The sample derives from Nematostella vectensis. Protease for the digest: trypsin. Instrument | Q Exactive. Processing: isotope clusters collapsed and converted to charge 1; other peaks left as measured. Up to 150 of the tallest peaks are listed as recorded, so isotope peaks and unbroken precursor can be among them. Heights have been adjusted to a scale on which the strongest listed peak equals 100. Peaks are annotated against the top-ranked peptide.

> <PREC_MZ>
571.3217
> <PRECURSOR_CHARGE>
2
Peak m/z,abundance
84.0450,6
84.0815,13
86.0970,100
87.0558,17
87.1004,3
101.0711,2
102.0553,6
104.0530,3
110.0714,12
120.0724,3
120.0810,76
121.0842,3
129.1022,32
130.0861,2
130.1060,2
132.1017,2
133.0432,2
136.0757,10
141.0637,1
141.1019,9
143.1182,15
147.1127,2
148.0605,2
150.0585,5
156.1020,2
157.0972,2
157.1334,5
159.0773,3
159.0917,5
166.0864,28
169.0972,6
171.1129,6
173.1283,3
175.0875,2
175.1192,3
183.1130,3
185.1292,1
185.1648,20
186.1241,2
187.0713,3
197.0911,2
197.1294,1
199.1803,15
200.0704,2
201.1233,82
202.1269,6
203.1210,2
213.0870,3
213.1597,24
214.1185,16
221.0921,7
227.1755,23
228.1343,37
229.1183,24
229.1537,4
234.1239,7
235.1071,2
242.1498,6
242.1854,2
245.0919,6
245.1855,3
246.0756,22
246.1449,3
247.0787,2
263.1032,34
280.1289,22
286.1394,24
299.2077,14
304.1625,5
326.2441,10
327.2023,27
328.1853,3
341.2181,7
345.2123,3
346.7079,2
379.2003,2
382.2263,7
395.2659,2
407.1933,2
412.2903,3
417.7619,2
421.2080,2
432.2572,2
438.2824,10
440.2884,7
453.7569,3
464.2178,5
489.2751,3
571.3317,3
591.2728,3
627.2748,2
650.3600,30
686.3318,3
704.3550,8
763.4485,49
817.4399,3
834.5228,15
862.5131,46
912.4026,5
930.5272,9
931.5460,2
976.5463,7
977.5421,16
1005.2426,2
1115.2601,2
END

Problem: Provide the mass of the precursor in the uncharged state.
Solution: 1140.629 Da. Working: subtract the proton mass 1.00728 from the m/z, then multiply by 2.

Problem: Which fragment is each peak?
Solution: [(166.0864, "y1 +F"), (280.1289, "y2 +N"), (379.2003, "y3 +V"), (704.3550, "y6 +PDL"), (169.0972, "b2 +AP"), (438.2824, "b4 +IR"), (650.3600, "b6 +PD"), (763.4485, "b7 +L"), (382.2263, "b7++"), (862.5131, "b8 +V"), (976.5463, "b9 +N"), (263.1032, "y2-NH3"), (141.1019, "a2"), (834.5228, "a8"), (327.2023, "internal-LVN"), (328.1853, "internal-DLV"), (86.0970, "Imm-L/I"), (87.0558, "Imm-N"), (120.0810, "Imm-F"), (87.1004, "Imm-L/I isotope"), (121.0842, "Imm-F isotope")]

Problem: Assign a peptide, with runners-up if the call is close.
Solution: APIRPDLVNF, probability 98%

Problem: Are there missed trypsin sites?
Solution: None present.

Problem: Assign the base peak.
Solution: The annotation at m/z 86.0970 is Imm-L/I, which stands for the immonium ion of leucine or isoleucine.

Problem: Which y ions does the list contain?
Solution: y1, y2, y3 and y6.

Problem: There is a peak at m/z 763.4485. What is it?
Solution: The signal at m/z 763.4485 is annotated b7: the first 7 residues (APIRPDL), charge 1+.